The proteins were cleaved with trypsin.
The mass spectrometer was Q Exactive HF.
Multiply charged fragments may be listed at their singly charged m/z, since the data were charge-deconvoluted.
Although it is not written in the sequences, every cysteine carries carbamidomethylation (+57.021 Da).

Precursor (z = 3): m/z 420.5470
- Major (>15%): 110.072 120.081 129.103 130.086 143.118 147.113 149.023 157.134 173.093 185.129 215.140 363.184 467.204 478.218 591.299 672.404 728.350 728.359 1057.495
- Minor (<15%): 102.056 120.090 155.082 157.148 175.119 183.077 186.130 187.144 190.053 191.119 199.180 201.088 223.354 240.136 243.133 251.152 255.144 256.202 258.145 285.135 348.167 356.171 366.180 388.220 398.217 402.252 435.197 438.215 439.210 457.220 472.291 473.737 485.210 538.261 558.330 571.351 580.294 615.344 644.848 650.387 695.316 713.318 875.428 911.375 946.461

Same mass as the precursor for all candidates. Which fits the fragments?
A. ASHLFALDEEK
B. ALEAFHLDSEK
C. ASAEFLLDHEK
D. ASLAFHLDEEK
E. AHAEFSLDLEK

B

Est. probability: 99%
Assignments: immonium E at 102.056; immonium H at 110.072; immonium F at 120.081; y1-H2O at 129.103; y1-NH3 at 130.086; y1 at 147.113; a2 at 157.134; y3-H2O^2+ at 173.093; int. EA-H2O at 183.077; b2 at 185.129; b2 isotope at 186.130; int. EA at 201.088; int. LE-CO at 215.140; int. LE at 243.133; int. HL at 251.152; y2-H2O at 258.145; int. FH at 285.135; y6-NH3^2+ at 356.171; y3 at 363.184; int. HLD at 366.180; int. FHL at 398.217; y7^2+ at 438.215; y8^2+ at 473.737; y4 at 478.218; y9^2+ at 538.261; y5 at 591.299; y6 at 728.359; y7 at 875.428; y8 at 946.461; y9-H2O at 1057.495